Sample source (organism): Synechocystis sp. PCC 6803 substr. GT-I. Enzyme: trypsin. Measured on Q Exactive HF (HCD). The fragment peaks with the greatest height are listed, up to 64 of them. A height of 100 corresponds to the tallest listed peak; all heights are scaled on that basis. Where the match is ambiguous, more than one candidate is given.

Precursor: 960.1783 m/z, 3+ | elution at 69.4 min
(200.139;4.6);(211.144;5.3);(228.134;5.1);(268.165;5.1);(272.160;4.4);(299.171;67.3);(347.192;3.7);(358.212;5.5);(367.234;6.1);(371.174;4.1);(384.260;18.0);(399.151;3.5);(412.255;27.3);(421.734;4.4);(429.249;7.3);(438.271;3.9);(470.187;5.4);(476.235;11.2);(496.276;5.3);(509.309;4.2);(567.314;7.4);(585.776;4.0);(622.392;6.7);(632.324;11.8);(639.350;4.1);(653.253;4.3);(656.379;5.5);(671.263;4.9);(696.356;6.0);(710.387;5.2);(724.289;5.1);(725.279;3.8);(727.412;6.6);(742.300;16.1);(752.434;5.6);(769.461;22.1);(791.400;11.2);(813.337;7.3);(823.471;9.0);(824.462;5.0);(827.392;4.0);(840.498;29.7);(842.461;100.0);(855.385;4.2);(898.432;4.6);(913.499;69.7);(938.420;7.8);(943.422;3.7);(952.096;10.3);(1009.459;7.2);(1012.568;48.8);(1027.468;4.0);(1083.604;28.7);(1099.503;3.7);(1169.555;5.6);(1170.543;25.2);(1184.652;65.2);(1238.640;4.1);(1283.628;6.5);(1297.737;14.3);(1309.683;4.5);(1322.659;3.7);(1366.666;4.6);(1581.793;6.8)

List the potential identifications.
* ALNLPLFAPDN[+0.9840]AASNAITAVAPLGVEAEK, 0.95

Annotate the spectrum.
y8 (842.461) | y9 (913.499) | b3 (299.171) | y12 (1184.652) | y10 (1012.568) | b8 (840.498) | y11 (1083.604) | b4 (412.255) | b7 (769.461) | a4 (384.260) | y13 (1297.737) | y6 (632.324) | y4 (476.235) | b8-NH3 (823.471) | int. PLGVEA (567.314) | int. PLFA (429.249) | b16 (1581.793) | b6 (622.392) | int. PLGV (367.234) | b7-NH3 (752.434) | int. PLF (358.212) | int. PDN[+0.9840]AA (470.187) | int. LP (211.144) | int. PLGVE (496.276) | int. LN (228.134) | int. VAP (268.165) | int. LN-CO (200.139) | b13 (1309.683) | int. TAV (272.160) | y8^2+ (421.734) | b5 (509.309) | b12 (1238.640) | int. LNLP (438.271) | y3 (347.192) | int. APDN[+0.9840] (399.151)

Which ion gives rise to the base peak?
The peak at m/z 842.461 is assigned to y8, which represents the last 8 residues (PLGVEAEK), charge 1+.

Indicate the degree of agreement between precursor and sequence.
The computed m/z is 960.1781; the error is therefore +0.2 ppm.

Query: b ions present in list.
b3, b4, b5, b6, b7, b8, b12, b13 and b16.